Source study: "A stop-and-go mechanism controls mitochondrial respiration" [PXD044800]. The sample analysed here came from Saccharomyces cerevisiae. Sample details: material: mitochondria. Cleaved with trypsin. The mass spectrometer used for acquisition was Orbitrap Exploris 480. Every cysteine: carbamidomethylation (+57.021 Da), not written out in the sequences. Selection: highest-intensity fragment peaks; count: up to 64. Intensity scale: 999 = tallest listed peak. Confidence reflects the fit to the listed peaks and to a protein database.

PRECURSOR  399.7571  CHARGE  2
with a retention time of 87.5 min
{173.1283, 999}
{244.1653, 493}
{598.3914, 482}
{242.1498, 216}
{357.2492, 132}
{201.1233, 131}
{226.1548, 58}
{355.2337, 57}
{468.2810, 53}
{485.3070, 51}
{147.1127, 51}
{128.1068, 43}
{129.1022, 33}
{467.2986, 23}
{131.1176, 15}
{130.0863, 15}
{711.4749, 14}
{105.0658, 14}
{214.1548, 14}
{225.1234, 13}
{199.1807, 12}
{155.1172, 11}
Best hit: SILQLPK
Estimated confidence: very high, 99%
Modified residues: none
Molecular formula: C37H67N9O10
Calculated mass: 797.5011 Da
Precursor error: -1.8 ppm
Backbone bonds with an ion: 6 of 6
From protein: Large ribosomal subunit protein mL57 (MRPL15, P36523)
Location: 71-77
Species: Saccharomyces cerevisiae
Observed mass: 797.500 Da
Annotation: y1 147.1127 | y2 244.1653 | y3 357.2492 | y4 485.3070 | y5 598.3914 | y6 711.4749 | b2 201.1233 | y1-H2O 129.1022 | y1-NH3 130.0863 | y2-H2O 226.1548 | y4-H2O 467.2986 | y4-NH3 468.2810 | a2 173.1283 | internal LQ-CO 214.1548 | internal LQ 242.1498 | internal ILQ 355.2337